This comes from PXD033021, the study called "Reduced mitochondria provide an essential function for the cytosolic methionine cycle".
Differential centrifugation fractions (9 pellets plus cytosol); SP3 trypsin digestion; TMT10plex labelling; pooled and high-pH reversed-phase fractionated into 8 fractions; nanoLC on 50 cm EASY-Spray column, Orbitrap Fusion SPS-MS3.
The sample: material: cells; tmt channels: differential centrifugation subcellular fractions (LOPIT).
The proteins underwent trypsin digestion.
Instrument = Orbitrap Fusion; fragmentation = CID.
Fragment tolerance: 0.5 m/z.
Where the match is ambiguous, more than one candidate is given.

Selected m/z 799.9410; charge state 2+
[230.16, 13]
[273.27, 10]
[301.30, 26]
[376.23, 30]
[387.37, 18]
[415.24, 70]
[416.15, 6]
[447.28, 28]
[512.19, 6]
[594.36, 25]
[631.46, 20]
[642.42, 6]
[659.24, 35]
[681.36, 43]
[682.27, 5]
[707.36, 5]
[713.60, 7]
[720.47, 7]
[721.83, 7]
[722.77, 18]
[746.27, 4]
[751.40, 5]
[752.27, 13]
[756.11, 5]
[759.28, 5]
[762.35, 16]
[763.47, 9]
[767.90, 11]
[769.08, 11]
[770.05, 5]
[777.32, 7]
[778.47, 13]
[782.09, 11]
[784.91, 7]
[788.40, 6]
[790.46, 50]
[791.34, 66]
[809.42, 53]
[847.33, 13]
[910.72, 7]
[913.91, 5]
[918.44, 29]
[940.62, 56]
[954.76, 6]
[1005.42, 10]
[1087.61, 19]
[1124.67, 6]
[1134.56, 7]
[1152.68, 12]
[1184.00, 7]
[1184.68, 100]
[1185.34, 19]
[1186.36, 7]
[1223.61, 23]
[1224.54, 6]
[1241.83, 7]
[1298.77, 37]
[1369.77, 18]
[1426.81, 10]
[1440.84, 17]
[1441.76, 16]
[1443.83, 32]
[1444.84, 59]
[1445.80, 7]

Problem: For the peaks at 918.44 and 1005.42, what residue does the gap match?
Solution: Difference 86.98, in line with serine (S) (residue mass 87.03).

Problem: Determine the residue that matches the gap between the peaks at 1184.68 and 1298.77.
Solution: A residue mass of 114.04, that of asparagine (N), matches the observed gap of 114.09.

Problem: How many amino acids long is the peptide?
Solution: Peptide length = 11 residues.

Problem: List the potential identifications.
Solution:
1. [TMT6plex]-ANPFMGASFAK[TMT6plex]: very high

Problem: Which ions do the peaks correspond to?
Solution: 273.27: a1, 301.30: b1, 376.23: y1, 387.37: a2, 415.24: b2, 416.15: b2 isotope, 447.28: y2, 512.19: b3, 594.36: y3, 631.46: a4, 642.42: b4-NH3, 659.24: b4, 681.36: y4, 682.27: y4 isotope, 790.46: b5, 791.34: prec-H2O^2, 809.42: y6, 847.33: b6, 918.44: b7, 940.62: y7, 1005.42: b8, 1087.61: y8, 1134.56: b9-H2O, 1152.68: b9, 1184.68: y9, 1223.61: b10, 1224.54: b10 isotope, 1298.77: y10